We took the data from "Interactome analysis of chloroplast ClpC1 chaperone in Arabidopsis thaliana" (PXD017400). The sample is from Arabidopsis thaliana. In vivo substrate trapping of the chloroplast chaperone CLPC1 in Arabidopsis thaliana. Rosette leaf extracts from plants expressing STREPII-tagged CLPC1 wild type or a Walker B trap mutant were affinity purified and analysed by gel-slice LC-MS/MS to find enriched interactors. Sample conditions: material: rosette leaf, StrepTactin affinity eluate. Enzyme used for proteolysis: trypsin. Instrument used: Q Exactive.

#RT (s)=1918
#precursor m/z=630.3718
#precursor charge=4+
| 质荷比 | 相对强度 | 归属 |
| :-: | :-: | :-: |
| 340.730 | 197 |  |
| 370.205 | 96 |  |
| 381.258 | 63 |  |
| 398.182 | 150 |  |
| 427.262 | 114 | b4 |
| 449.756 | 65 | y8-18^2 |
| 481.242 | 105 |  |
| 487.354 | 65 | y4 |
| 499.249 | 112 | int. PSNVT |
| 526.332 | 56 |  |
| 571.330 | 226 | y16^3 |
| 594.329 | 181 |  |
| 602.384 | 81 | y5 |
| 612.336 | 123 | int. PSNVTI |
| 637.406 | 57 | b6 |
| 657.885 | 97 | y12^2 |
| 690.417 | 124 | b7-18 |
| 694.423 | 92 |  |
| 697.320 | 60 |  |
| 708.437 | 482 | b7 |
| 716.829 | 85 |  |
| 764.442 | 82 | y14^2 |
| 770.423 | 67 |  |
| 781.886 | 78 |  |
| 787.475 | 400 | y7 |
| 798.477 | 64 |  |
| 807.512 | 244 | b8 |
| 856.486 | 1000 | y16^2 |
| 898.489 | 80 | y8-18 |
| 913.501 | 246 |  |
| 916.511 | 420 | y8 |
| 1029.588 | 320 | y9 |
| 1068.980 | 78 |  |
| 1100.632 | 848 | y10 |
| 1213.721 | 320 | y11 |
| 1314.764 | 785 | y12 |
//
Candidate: IGKQPIAVPSNVTIALEGQDLKVK
ID confidence: almost certain
PTMs: none | Formula: C113H196N30O34 | Matched intensity: 79% | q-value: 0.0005 | Observed mass: 2517.458 Da | Order taken from the database: I1-Q4, P5-I6, P9-S10, N11-V12, G18-Q19, L21-K24